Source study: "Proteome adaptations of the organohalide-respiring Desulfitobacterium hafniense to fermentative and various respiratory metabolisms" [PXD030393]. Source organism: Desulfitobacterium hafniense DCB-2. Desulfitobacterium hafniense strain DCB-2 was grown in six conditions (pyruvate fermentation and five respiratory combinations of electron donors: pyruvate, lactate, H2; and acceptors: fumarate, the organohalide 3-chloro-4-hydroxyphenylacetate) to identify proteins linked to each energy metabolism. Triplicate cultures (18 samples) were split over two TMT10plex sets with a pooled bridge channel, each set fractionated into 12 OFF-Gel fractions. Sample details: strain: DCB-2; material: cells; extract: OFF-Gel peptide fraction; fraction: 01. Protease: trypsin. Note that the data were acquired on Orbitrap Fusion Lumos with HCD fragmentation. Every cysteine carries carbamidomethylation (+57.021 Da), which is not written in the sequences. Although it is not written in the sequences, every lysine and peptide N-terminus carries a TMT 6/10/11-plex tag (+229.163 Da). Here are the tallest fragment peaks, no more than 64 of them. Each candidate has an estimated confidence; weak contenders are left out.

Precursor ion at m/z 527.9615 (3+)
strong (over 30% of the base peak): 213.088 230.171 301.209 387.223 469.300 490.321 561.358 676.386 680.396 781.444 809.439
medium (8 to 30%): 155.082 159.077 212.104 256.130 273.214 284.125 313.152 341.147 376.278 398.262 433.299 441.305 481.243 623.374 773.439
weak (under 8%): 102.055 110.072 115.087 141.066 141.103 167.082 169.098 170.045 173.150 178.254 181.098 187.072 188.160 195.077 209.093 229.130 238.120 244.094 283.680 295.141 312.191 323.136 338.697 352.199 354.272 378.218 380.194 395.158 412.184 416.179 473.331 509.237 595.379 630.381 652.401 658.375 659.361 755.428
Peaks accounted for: 376.278 (y1 +K) | 433.299 (y2 +G) | 490.321 (y3 +G) | 561.358 (y4 +A) | 676.386 (y5 +N(deam)) | 338.697 (y5++) | 773.439 (y6 +P) | 387.223 (y6++) | 301.209 (b1 +A) | 398.262 (b2 +P) | 469.300 (b3 +A) | 623.374 (b5 +PG) | 680.396 (b6 +G) | 809.439 (b7 +E) | 659.361 (y5-NH3) | 273.214 (a1) | 441.305 (a3) | 595.379 (a5) | 652.401 (a6) | 781.444 (a7) | 141.103 (PA-CO internal) | 155.082 (PG internal) | 159.077 (GE-CO internal) | 169.098 (PA internal) | 187.072 (GE internal) | 212.104 (PGG internal) | 213.088 (PN(deam) internal) | 244.094 (GGE internal) | 284.125 (GEP internal) | 341.147 (PGGE internal) | 380.194 (PAPGG internal) | 509.237 (PAPGGE internal) | 102.055 (imm(E)) | 230.171 (tag ion)
Rank 1: APAPGGEPN(deam)AGGK
Chance of being right: 0.99
Close rivals: none
Elemental formula: C63[13C]8H114N16[15N]2O22
Theoretical neutral mass: 1580.8564 Da
Error: +3.9 ppm
Bond coverage: 11 of 12
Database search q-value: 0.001
Protein match: Extracellular ligand-binding receptor (Dhaf_4926, B8G0I4)
Position in protein: 27-39
Organism: Desulfitobacterium hafniense
Neutral mass: 1580.863 Da